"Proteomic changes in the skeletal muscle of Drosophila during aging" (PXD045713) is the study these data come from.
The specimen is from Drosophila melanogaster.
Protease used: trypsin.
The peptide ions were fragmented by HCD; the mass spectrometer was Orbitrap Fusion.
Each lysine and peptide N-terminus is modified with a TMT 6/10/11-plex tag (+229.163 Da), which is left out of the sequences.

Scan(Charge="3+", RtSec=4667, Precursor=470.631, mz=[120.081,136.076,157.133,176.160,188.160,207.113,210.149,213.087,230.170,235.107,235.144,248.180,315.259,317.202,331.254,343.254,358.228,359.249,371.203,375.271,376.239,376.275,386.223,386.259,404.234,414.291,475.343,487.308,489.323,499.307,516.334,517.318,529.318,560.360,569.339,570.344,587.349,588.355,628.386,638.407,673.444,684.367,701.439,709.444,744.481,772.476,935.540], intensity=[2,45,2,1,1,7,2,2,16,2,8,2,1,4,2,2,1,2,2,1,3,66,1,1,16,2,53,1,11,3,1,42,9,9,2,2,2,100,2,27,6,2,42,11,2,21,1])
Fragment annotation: y1 +K at 376.275; y2 +V at 475.343; y3 +Y at 638.407; y4 +A at 709.444; b1 +S at 317.202; b2 +S at 404.234; b3 +L at 517.318; b4 +A at 588.355; b5 +L at 701.439; b6 +A at 772.476; b7 +Y at 935.540; y1-NH3 at 359.249; b2-H2O at 386.223; b3-H2O at 499.307; b4-H2O at 570.344; a2 at 376.239; a3 at 489.323; a4 at 560.360; a5 at 673.444; a6 at 744.481; internal AY-CO at 207.113; internal AY at 235.107; imm Y at 136.076; whole tag at 230.170
Putative peptide: SSLALAYVK
Chance of being right: 99%
Lower-ranked matches: nothing close
PTMs: only the fixed ones; Chemical formula: C60[13C]8H114N12[15N]2O17; Calculated monoisotopic mass: 1408.8695 Da; Share of listed intensity explained: 91%; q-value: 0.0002; From protein: Microsomal triacylglycerol transfer protein (Mtp, Q9VIH3); Location: 309-317; Protein's organism: Drosophila melanogaster; Measured neutral mass: 1408.871 Da; Residues whose order the peaks leave open: none